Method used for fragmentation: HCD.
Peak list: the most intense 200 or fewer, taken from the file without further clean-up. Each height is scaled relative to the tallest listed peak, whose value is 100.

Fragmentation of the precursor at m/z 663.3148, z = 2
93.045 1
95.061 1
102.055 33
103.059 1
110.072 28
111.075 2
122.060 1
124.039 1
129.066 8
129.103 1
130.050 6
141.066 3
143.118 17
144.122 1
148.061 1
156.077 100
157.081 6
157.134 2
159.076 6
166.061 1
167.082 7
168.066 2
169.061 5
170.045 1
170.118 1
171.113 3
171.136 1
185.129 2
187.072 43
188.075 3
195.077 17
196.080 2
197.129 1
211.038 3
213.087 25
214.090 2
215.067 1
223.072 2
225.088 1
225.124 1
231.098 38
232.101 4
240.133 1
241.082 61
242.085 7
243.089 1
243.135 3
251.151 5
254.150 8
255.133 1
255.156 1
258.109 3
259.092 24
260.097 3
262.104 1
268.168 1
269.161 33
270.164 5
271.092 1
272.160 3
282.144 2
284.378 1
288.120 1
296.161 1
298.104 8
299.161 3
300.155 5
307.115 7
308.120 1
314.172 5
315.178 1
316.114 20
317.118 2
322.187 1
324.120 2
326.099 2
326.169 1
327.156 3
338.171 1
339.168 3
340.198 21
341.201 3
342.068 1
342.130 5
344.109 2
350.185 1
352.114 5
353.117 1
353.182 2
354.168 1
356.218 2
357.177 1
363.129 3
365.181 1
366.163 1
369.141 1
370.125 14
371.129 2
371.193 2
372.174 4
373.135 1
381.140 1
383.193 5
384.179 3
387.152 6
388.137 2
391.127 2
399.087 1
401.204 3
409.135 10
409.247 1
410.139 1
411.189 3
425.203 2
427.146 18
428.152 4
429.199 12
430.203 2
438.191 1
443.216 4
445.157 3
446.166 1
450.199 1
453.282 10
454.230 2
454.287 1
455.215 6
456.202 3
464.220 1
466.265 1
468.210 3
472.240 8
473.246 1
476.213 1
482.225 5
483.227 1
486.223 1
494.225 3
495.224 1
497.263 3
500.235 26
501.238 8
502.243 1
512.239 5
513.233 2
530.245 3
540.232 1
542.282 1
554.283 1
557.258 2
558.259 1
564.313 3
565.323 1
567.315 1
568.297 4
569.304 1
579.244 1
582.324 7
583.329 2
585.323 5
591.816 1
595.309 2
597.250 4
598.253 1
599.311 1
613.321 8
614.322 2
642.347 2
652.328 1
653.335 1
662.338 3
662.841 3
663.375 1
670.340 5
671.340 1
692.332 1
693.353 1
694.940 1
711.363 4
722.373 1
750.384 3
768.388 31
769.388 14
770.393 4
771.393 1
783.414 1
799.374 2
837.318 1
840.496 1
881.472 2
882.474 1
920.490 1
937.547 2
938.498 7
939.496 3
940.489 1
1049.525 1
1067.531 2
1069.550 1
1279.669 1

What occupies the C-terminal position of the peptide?
H, histidine.

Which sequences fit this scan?
EEEGIGEELAIH
Est. probability: 0.99

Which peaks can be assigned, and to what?
156.077 -> y1, 269.161 -> y2, 340.198 -> y3, 453.282 -> y4, 582.324 -> y5, 711.363 -> y6, 768.388 -> y7, 881.472 -> y8, 938.498 -> y9, 1067.531 -> y10, 259.092 -> b2, 388.137 -> b3, 445.157 -> b4, 251.151 -> y2-H2O, 322.187 -> y3-H2O, 564.313 -> y5-H2O, 693.353 -> y6-H2O, 750.384 -> y7-H2O, 920.490 -> y9-H2O, 1049.525 -> y10-H2O, 241.082 -> b2-H2O, 370.125 -> b3-H2O, 427.146 -> b4-H2O, 540.232 -> b5-H2O, 597.250 -> b6-H2O, 102.055 -> a1, 231.098 -> a2, 143.118 -> internal GI-CO, 157.134 -> internal LA-CO, 159.076 -> internal EG-CO, 169.061 -> internal EG-H2O, 171.113 -> internal GI, 185.129 -> internal LA, 187.072 -> internal EG, 225.124 -> internal EL-H2O, 243.135 -> internal EL, 282.144 -> internal EGI-H2O, 296.161 -> internal ELA-H2O, 298.104 -> internal EEG-H2O, 300.155 -> internal EGI, 314.172 -> internal ELA, 316.114 -> internal EEG, 354.168 -> internal EEL-H2O, 357.177 -> internal EGIG, 372.174 -> internal EEL, 429.199 -> internal EEGI, 443.216 -> internal EELA, 110.072 -> imm(H), 103.059 -> a1 M+1, 111.075 -> imm(H) M+1, 144.122 -> internal GI-CO M+1, 157.081 -> y1 M+1, 188.075 -> internal EG M+1, 232.101 -> a2 M+1, 242.085 -> b2-H2O M+1, 243.089 -> b2-H2O M+2, 260.097 -> b2 M+1, 270.164 -> y2 M+1, 315.178 -> internal ELA M+1, 317.118 -> internal EEG M+1, 341.201 -> y3 M+1, 371.129 -> b3-H2O M+1, 428.152 -> b4-H2O M+1, 430.203 -> internal EEGI M+1, 454.287 -> y4 M+1, 583.329 -> y5 M+1, 598.253 -> b6-H2O M+1, 769.388 -> y7 M+1, 770.393 -> y7 M+2, 771.393 -> y7 M+3, 882.474 -> y8 M+1, 939.496 -> y9 M+1

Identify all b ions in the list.
b2, b3 and b4.

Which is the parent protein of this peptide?
Craniofacial development protein 1 (CFDP1, Q9UEE9), residues 253 to 264.